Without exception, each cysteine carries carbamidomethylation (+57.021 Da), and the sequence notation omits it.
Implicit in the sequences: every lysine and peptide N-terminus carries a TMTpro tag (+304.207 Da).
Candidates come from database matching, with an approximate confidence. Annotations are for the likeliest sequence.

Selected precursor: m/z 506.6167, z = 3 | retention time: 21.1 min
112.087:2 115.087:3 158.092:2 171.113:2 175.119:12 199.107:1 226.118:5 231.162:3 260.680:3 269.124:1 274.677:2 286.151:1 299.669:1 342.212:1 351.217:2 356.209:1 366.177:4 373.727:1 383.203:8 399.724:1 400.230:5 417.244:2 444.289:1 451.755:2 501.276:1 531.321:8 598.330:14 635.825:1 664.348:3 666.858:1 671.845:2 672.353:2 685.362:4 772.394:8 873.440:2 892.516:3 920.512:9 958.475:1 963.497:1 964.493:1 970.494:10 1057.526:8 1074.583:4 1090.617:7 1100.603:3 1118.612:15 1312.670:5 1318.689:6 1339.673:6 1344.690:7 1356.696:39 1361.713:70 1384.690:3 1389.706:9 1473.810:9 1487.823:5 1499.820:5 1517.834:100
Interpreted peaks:
  175.12 y1+
  400.23 y3+
  501.28 y4+
  598.33 y5+
  299.67 y5++
  685.36 y6+
  772.39 y7+
  873.44 y8+
  970.49 y9+
  1057.53 y10+
  231.16 b1++
  274.68 b2++
  373.73 b4++
  417.24 b5++
  920.51 b6+
  1118.61 b8+
  158.09 y1-NH3+
  286.15 y2-NH3+
  383.20 y3-NH3+
  531.32 b2-NH3+
  451.76 b6-H2O++
  1100.60 b8-H2O+
  892.52 a6+
  1090.62 a8+
  1517.83 p+
  112.09 Imm-R-NH3
Sequences that fit:
1. RSPTSSPTPQR | 0.99
Mods: only the fixed ones
Elemental formula: C57[13C]7H109N19[15N]2O21
Monoisotopic mass: 1516.8282 Da
Intensity explained: 53%
Bonds covered: 9 of 10
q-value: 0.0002
Species: Rattus norvegicus
Precursor neutral mass: 1516.828 Da
Order not fixed by the main ion series: P9-Q10

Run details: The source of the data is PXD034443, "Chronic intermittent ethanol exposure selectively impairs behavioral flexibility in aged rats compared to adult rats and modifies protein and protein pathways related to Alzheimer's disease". Sample organism: Rattus norvegicus. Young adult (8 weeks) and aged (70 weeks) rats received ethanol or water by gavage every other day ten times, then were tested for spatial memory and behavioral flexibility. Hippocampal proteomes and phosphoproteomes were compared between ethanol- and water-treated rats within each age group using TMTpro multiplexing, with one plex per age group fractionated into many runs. The protease used was trypsin. The instrument was Q Exactive HF.